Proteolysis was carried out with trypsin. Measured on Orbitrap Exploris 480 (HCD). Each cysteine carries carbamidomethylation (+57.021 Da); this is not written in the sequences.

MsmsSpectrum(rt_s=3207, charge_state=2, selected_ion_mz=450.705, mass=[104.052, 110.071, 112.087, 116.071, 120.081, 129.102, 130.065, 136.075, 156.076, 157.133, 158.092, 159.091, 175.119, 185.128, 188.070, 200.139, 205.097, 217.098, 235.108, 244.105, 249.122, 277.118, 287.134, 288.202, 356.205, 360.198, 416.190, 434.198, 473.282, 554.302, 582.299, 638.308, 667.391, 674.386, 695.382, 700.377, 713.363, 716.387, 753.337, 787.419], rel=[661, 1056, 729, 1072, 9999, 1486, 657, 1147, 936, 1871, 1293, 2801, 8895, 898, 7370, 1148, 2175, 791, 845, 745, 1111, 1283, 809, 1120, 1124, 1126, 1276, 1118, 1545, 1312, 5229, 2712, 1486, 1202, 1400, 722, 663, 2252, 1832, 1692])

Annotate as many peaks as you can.
y1 +R (175.119), y5 (638.308), y6 +D (753.337), y1-NH3 (158.092), a2 (235.108), M immonium (104.052), R-NH3 immonium (112.087), F immonium (120.081)

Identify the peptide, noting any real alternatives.
1) FDGMQFR 95%

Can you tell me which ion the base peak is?
The peak at m/z 120.081 is assigned to F immonium, which represents the immonium ion of phenylalanine.